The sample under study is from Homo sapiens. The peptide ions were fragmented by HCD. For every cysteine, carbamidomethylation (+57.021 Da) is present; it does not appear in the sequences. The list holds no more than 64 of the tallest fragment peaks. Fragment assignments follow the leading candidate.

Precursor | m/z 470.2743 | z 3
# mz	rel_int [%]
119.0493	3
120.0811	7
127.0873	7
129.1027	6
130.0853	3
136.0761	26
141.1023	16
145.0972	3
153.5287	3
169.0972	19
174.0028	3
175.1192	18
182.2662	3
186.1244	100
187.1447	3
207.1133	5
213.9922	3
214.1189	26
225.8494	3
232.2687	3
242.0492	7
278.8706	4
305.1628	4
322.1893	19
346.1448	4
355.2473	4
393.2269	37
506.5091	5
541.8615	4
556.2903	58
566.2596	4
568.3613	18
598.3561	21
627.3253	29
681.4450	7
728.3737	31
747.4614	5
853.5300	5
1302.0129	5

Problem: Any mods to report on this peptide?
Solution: Yes, it carries carbamylation on the N-terminus.

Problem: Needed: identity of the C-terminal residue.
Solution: Arginine, R.

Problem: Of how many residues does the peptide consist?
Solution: A total of 11 residues.

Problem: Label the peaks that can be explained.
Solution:
175.1192	y1+
322.1893	y2+
393.2269	y3+
556.2903	y4+
627.3253	y5+
728.3737	y6+
568.3613	b4+
681.4450	b5+
853.5300	b7+
305.1628	y2-NH3+
129.1027	a1+
120.0811	imm F
136.0761	imm Y

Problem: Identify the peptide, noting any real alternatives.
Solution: [+43.0058]-LRRVLTAYAFR - 0.90

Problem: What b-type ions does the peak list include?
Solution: b4, b5 and b7.